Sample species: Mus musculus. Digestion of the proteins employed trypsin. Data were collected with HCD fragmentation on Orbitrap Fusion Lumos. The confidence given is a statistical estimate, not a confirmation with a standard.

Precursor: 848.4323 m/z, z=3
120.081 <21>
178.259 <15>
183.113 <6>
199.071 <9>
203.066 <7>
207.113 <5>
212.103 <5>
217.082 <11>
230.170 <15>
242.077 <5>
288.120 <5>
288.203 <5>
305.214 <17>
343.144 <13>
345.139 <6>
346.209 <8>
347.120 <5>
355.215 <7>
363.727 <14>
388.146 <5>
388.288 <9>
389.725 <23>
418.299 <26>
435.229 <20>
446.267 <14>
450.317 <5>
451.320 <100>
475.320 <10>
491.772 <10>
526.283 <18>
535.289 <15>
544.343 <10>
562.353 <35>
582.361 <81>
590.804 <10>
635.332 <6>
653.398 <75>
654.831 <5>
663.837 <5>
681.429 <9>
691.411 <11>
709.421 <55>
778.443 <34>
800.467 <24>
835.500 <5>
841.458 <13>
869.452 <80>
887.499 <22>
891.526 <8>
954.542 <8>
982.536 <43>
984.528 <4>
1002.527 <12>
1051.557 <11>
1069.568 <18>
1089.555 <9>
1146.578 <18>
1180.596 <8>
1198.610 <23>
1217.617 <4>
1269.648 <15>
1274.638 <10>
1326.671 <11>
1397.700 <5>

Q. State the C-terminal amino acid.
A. Lysine (K)

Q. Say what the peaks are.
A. 451.320 [y(1)] | 582.361 [y(2)] | 653.398 [y(3)] | 800.467 [y(4)] | 887.499 [y(5)] | 1002.527 [y(6)] | 1089.555 [y(7)] | 1146.578 [y(8)] | 1217.617 [y(9)] | 1274.638 [y(10)] | 418.299 [b(1)] | 475.320 [b(2)] | 562.353 [b(3)] | 709.421 [b(4)] | 869.452 [b(5)] | 982.536 [b(6)] | 1069.568 [b(7)] | 1198.610 [b(8)] | 1269.648 [b(9)] | 1326.671 [b(10)] | 1397.700 [b(11)] | 544.343 [b(3)-H2O] | 691.411 [b(4)-H2O] | 1051.557 [b(7)-H2O] | 1180.596 [b(8)-H2O] | 681.429 [a(4)] | 841.458 [a(5)] | 954.542 [a(6)] | 199.071 [internal SE-H2O] | 203.066 [internal SD] | 217.082 [internal SE] | 288.120 [internal SEA] | 345.139 [internal SEAG] | 347.120 [internal GSDS] | 120.081 [F immonium] | 305.214 [whole tag]

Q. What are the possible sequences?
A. (+304.21)-LGSFC(+57.02)LSEAGAGSDSFAMK(+304.21)
Assignment confidence: very high, 99%

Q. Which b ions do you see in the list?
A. b1, b2, b3, b4, b5, b6, b7, b8, b9, b10 and b11.

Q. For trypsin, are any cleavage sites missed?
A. No missed sites.